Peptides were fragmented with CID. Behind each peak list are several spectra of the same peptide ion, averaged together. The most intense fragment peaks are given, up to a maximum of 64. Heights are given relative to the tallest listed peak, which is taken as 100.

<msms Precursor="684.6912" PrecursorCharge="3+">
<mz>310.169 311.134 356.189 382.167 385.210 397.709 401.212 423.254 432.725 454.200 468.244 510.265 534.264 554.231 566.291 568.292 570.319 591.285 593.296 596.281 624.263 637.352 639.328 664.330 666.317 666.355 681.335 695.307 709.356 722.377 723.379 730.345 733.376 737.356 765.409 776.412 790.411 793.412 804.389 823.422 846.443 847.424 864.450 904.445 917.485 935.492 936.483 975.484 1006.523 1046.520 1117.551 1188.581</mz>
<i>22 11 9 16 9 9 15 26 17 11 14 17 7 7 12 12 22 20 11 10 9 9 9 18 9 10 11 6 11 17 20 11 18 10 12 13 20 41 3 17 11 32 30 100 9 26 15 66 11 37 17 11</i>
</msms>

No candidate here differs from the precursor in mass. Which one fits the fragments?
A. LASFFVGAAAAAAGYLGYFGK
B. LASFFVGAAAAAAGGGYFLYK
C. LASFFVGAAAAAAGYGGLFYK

Choose B, LASFFVGAAAAAAGGGYFLYK. The counts of b and y ions that match are 12 for A, 17 for B and 14 for C.

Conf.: firm, 99%
Matched peaks: 310.17 y2; 423.25 y3; 570.32 y4; 733.38 y5; 790.41 y6; 847.42 y7; 904.45 y8; 975.48 y9; 1046.52 y10; 1117.55 y11; 1188.58 y12; 566.29 b5; 722.38 b7; 793.41 b8; 864.45 b9; 935.49 b10; 1006.52 b11; 401.21 b4-H2O; 846.44 b9-H2O; 917.49 b10-H2O; 765.41 a8; 311.13 internal-YF; 382.17 internal-SFF; 936.48 b10 M+1